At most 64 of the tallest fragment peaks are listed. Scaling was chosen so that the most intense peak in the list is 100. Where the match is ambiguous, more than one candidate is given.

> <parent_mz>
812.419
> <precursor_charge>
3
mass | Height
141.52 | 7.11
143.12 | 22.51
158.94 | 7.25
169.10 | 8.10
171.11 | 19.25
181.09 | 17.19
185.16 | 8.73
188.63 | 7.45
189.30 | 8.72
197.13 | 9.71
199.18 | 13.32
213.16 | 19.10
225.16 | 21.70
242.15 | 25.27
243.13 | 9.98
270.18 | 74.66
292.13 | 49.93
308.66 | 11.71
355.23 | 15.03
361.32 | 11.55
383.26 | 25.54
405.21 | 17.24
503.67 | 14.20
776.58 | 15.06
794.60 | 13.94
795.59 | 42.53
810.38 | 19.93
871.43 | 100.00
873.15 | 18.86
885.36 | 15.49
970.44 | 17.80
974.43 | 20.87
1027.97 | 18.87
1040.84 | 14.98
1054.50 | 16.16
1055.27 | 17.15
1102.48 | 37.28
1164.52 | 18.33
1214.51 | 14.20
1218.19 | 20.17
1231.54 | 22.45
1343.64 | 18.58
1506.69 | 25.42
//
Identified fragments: 143.12 -> a2 | 171.11 -> b2 | 270.18 -> b3 | 383.26 -> b4 | 405.21 -> int QYL | 871.43 -> y7 | 970.44 -> y16^2 | 974.43 -> y8 | 1102.48 -> y9 | 1343.64 -> y11 | 1506.69 -> y12
Peptide call: GLVLIAFSQYLQQCPFDEHVK, 0.90
Theoretical neutral mass: 2434.2355 Da
Intensity explained: 42%
Bond coverage: 9 of 20
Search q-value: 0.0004
From protein: Albumin (ALB, P02769)
Species: Bos taurus

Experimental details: In terms of species, the sample is from Homo sapiens. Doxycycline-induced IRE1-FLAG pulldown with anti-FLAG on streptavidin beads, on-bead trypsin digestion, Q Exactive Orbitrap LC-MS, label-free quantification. Enzyme: trypsin. The instrument was Q Exactive. Peaks come from MaxQuant's processed lists, in which most multiply charged fragments are given as 1+.